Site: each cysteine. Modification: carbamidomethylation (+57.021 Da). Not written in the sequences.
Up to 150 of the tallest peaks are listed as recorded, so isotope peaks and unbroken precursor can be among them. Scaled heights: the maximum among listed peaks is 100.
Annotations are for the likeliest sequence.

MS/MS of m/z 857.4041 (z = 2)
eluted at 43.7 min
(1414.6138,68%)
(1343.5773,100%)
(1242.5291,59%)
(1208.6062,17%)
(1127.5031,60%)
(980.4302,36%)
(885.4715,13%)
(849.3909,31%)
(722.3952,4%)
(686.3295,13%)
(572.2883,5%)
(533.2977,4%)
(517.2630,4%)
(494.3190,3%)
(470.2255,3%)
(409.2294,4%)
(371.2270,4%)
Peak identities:
572.29,y4
686.33,y5 +N
849.39,y6 +Y
980.43,y7 +M
1127.50,y8 +F
1242.53,y9 +D
1343.58,y10 +T
1414.61,y11 +A
371.23,b4
Peptide candidates: {"VSLATDFMYNYFSR": "high, 99%"}
Modifications: none
Molecular formula: C79H112N18O23S
Share of listed intensity explained: 88%
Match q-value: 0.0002
Measured neutral mass: 1712.794 Da
Residues the ladder does not order: V1-L3, Y11-R14

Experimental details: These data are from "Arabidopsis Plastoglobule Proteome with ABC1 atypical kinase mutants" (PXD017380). Sampled organism(s): Arabidopsis thaliana. Conditions of this sample: strain: Col-0; time: 2.5 weeks growth; medium: soil, 16 hour photoperiod. The protease used was trypsin. The instrument was Q Exactive.